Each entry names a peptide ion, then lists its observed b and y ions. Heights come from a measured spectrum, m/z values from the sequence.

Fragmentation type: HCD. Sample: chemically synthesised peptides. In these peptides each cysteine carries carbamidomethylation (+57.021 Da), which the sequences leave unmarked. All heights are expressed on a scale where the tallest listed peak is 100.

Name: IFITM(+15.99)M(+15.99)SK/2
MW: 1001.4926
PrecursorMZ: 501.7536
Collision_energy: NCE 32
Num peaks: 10
147.113 10 y1
234.145 3 y2
261.160 68 b2
371.677 5 y6(2+)
381.180 15 y3
445.212 4 y7(2+)
528.216 14 y4
629.263 76 y5
742.347 100 y6
889.416 38 y7

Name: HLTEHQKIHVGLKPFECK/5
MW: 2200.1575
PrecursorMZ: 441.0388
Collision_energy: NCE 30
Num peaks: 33
147.113 32 y1
251.150 67 b2
307.143 53 y2
309.653 29 b5(2+)
340.657 67 y5(2+)
352.198 17 b3
359.864 12 y9(3+)
373.683 12 b6(2+)
375.537 67 b9(3+)
404.705 16 y6(2+)
405.550 16 y10(3+)
408.560 18 b10(3+)
427.567 14 b11(3+)
436.186 22 y3
437.730 17 b7(2+)
465.261 16 b12(3+)
481.241 48 b4
489.758 70 y8(2+)
494.272 11 b8(2+)
507.960 11 b13(3+)
539.292 39 y9(2+)
562.802 29 b9(2+)
574.315 16 y14(3+)
583.254 37 y4
607.821 11 y10(2+)
612.336 9 b10(2+)
617.330 13 y15(3+)
618.299 21 b5
632.348 15 b16(3+)
640.847 11 b11(2+)
680.307 100 y5
697.389 18 b12(2+)
978.508 11 y8

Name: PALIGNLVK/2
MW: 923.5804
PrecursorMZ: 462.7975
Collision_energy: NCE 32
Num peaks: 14
147.113 27 y1
169.097 100 b2
246.181 12 y2
282.181 48 b3
359.265 6 y3
395.265 4 b4
452.287 5 b5
473.308 6 y4
530.330 50 y5
566.330 16 b6
643.414 51 y6
679.414 10 b7
756.498 80 y7
827.535 69 y8

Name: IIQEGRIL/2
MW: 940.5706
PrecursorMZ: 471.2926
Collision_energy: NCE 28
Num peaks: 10
132.102 36 y1
227.175 16 b2
349.203 18 b6(2+)
358.208 7 y6(2+)
414.751 16 y7(2+)
458.309 13 y4
587.351 27 y5
697.399 7 b6
715.410 100 y6
828.494 14 y7

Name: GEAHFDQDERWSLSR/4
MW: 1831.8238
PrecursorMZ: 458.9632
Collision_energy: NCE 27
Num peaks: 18
175.119 6 y1
187.071 23 b2
262.151 13 y2
375.235 7 y3
395.167 3 b4
402.727 11 y6(2+)
462.267 9 y4
467.249 100 y7(2+)
524.762 52 y8(2+)
525.915 27 y12(3+)
549.594 95 y13(3+)
588.791 23 y9(2+)
592.608 6 y14(3+)
646.305 18 y10(2+)
648.346 4 y5
657.263 7 b6
719.839 67 y11(2+)
729.805 2 b12(2+)